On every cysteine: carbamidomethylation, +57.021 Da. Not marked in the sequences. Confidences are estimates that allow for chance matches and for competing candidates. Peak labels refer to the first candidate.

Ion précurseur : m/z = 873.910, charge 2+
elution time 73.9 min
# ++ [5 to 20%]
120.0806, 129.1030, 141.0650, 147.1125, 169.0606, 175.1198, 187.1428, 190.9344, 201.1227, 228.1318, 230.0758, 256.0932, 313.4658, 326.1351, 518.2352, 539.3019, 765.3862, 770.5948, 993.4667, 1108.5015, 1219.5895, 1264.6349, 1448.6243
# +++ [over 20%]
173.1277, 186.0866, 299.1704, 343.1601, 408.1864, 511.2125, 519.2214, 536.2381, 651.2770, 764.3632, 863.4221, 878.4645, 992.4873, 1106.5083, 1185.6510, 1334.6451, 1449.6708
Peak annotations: y1 +K = 147.11, y3 +CT = 408.19, y5 +DQ = 651.28, y6 +L = 764.36, y7 +V = 863.42, y8 +E = 992.49, y9 +N = 1106.51, y10 +L = 1219.59, y11 +D = 1334.65, b2 +AN = 186.09, b3 +I = 299.17, y1-H2O = 129.10, y4-H2O = 518.24, y4-NH3 = 519.22, b2-NH3 = 169.06, b5-NH3 = 511.21, internal-NI = 228.13, internal-ND = 230.08, internal-IND = 343.16
Leading candidate: ANINDLNEVLDQCTK
Estimated probability: 0.99
Explained intensity: 68%
Bonds covered: 11 of 14
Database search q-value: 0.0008
Species: Saccharomyces cerevisiae
Measured neutral mass: 1745.805 Da

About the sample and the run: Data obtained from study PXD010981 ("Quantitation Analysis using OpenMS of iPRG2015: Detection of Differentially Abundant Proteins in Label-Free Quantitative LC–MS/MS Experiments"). Sample species: Saccharomyces cerevisiae. Sample details: strain: S288c (ATCC 204508); material: tryptic digest of whole cells with spiked-in protein digests; spike-in mixture: sample 1. Proteins were subjected to digestion with trypsin. Instrument and fragmentation method: Q Exactive, HCD.